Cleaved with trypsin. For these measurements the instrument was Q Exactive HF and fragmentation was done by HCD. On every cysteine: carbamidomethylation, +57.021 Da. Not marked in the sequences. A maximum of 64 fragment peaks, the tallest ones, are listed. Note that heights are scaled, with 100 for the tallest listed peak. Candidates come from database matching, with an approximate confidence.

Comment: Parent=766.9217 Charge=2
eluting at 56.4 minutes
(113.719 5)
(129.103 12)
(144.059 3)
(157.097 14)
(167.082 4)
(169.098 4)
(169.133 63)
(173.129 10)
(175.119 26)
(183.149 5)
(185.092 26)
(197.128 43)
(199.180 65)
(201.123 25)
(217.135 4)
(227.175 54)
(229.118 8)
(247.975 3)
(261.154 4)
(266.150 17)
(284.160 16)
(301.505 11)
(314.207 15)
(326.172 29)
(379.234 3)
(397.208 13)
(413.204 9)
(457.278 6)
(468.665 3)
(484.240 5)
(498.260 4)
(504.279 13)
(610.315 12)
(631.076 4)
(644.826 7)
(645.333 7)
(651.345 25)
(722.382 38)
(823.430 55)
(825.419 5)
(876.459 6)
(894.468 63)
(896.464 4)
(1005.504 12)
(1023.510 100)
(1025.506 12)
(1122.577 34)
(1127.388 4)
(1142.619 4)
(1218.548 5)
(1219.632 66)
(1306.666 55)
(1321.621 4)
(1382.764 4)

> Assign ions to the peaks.
y1 175.119, y4 504.279, y5 651.345, y6 722.382, y7 823.430, y8 894.468, y9 1023.510, y10 1122.577, y11 1219.632, y11++ 610.315, y12 1306.666, b2 227.175, b3 314.207, y8-H2O 876.459, y9-H2O 1005.504, y12-H2O++ 644.826, a2 199.180, int SP-CO 157.097, int SP-H2O 167.082, int PV-CO 169.133, int LS-CO 173.129, int SP 185.092, int PV 197.128, int LS 201.123, int VE 229.118, int SPV-H2O 266.150, int SPV 284.160, int PVE 326.172, int PVEA 397.208, int SPVE 413.204, y12-H2O++ iso1 645.333

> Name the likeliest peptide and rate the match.
ILSPVEATAFSLER
Match confidence: firm

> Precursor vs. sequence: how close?
The theoretical value, m/z 766.9196, yields a relative error of +2.8 ppm.